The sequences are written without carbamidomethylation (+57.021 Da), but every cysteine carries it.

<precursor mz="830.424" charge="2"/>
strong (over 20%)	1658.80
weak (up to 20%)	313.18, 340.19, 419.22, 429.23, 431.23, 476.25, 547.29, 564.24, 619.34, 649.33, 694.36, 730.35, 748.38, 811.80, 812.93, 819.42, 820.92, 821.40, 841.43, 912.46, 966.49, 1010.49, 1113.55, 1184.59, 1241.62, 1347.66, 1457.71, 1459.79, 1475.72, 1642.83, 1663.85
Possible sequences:
  ALQYAFFAEK(+72.02)SANK, favoured, 75%
Peaks accounted for:
* 419.22 = y4
* 619.34 = y5 +K(+72.02)
* 748.38 = y6 +E
* 819.42 = y7 +A
* 966.49 = y8 +F
* 1113.55 = y9 +F
* 1184.59 = y10 +A
* 1347.66 = y11 +Y
* 1475.72 = y12 +Q
* 313.18 = b3 +ALQ
* 476.25 = b4 +Y
* 547.29 = b5 +A
* 694.36 = b6 +F
* 841.43 = b7 +F
* 912.46 = b8 +A
* 1241.62 = b10 +EK(+72.02)
* 1457.71 = y12-H2O

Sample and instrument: The sample originates from Mus musculus. The enzyme used for digestion was trypsin. Spectra from timsTOF Pro. Peaks come from MaxQuant's processed lists, in which most multiply charged fragments are given as 1+.